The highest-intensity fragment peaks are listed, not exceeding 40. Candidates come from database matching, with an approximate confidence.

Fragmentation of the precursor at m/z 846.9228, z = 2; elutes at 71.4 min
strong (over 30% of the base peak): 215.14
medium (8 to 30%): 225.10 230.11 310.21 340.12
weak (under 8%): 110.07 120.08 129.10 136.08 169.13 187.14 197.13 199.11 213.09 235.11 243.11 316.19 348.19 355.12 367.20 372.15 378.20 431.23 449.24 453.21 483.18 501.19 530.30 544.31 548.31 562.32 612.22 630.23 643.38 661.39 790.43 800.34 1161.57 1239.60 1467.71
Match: ITIYAVEENQESTPV - strong
Mods: none
Elemental formula: C74H117N17O28
Calculated monoisotopic mass: 1691.8254 Da
Protein match: Fibronectin (FN1, P02751)
Location: 878-892
Precursor neutral mass: 1691.831 Da
Stretches of unproven order: I1-T2, I3-A5, E8-Q10, E11-S12, T13-V15
Fragment annotation: Y immonium = 136.08, a2 = 187.14, b2-H2O = 197.13, internal-TP = 199.11, b2 = 215.14, internal-YA = 235.11, internal-NQ = 243.11, b3-H2O = 310.21, y3 = 316.19, internal-IYA = 348.19, internal-ENQ = 372.15, internal-TIY = 378.20, internal-TIYA = 449.24, internal-EENQ = 501.19, b5-H2O = 544.31, b5 = 562.32, b6-H2O = 643.38, b6 = 661.39, b7 = 790.43, b10 = 1161.57

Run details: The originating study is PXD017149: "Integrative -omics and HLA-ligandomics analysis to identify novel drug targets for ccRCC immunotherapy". Organism: Homo sapiens. Sample details: material: tumor tissue; clinical group: clear cell renal cell carcinoma; extract: HLA class II peptides (Tü39 and L243 immunoprecipitation). There was no protease digestion in this experiment. MS/MS on LTQ Orbitrap, fragmentation by HCD.